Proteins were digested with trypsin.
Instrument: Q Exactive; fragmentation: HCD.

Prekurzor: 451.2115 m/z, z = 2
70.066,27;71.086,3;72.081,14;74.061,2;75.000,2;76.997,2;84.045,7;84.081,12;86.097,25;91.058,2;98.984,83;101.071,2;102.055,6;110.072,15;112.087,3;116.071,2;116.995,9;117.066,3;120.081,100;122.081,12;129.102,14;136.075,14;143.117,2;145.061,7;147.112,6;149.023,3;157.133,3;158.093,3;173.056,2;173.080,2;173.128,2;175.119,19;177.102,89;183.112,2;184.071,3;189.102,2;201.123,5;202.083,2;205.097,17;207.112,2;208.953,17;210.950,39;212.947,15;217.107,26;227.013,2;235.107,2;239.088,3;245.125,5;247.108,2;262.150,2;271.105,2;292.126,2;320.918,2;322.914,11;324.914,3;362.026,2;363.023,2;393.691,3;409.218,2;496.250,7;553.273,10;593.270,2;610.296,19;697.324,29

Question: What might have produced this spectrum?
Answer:
* GFSGYNTR 0.95

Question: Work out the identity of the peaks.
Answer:
T immonium 74.061
R-NH3 immonium 112.087
internal SG-CO 117.066
F immonium 120.081
Y immonium 136.075
internal SG 145.061
y1-NH3+ 158.093
y1+ 175.119
a2+ 177.102
b2+ 205.097
internal FS-CO 207.112
internal FS 235.107
b3+ 292.126
y4+ 553.273
y5-NH3+ 593.270
y5+ 610.296
y6+ 697.324

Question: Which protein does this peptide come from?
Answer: Isoamyl acetate-hydrolyzing esterase 1 homolog (IAH1, Q2TAA2), residues 53 to 60.